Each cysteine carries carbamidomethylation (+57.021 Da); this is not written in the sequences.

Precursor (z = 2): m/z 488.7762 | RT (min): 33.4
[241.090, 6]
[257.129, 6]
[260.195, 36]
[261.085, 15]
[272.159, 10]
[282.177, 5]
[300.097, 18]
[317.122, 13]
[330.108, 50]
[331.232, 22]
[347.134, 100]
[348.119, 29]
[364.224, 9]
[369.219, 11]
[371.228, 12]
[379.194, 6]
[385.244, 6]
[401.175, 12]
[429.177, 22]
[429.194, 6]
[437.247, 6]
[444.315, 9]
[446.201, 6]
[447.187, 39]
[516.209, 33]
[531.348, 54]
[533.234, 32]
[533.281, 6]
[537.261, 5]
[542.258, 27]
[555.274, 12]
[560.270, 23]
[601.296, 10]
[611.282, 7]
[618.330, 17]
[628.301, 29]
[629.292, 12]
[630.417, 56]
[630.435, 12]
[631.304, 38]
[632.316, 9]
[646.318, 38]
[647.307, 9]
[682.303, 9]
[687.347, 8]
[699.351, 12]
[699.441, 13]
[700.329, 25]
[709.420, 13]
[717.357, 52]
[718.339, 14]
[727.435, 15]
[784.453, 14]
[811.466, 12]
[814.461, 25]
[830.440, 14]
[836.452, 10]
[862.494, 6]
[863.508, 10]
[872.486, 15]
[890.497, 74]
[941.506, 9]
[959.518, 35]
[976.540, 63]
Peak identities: 260.20 y2, 261.09 b2-NH3, 272.16 int SLA, 330.11 b3-NH3, 331.23 y3, 347.13 b3, 371.23 int VSLA, 385.24 int SLAL, 429.18 b4-NH3, 444.32 y4, 446.20 b4, 516.21 b5-NH3, 531.35 y5, 533.23 b5, 628.30 b6-H2O, 629.29 b6-NH3, 630.42 y6, 646.32 b6, 699.35 b7-H2O, 699.44 y7, 700.33 b7-NH3, 717.36 b7, 830.44 b8, 862.49 y8, 976.54 p
Possible sequences: {"NYS[-18.0106]VSLALK": "high"}
PTMs: dehydration on S3 | Theoretical neutral mass: 975.5389 Da | Explained intensity: 55% | Bond coverage: 8 of 8 | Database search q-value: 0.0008 | Organism: Caulobacter vibrioides | Observed mass: 975.538 Da

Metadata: The sample under study is from Caulobacter vibrioides NA1000. Conditions of this sample: strain: NA1000; material: whole cells. Protein digestion was performed with trypsin. Note that the instrument was timsTOF Pro.